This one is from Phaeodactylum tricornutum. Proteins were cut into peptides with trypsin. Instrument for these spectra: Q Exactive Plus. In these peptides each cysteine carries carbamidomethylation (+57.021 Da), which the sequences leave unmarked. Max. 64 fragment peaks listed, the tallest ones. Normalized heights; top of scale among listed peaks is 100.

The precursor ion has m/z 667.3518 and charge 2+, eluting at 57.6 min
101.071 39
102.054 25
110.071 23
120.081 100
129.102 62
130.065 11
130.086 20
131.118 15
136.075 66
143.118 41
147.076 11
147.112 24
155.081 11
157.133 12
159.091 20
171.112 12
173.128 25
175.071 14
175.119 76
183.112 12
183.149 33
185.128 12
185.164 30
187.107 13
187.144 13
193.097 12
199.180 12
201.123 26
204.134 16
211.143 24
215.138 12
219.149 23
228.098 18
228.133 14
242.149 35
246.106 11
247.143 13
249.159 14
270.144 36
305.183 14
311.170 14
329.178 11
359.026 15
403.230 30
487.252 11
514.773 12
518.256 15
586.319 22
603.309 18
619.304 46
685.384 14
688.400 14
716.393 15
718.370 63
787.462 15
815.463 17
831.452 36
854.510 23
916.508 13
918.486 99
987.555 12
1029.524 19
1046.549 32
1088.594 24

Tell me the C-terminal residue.
The residue is arginine (R).

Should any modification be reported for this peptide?
Nope.

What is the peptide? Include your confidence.
SSLQSLVTDLDR (99%)

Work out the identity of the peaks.
y1 at 175.119, y3 at 403.230, y4 at 518.256, y5 at 619.304, y6 at 718.370, y7 at 831.452, y8 at 918.486, y9 at 1046.549, b2 at 175.071, y9-NH3 at 1029.524, y9-H2O++ at 514.773, b3-H2O at 270.144, a2 at 147.076, immonium Q at 101.071

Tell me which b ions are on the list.
b2.

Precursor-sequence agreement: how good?
That is an error of +0.4 ppm, since the calculated m/z is 667.3515.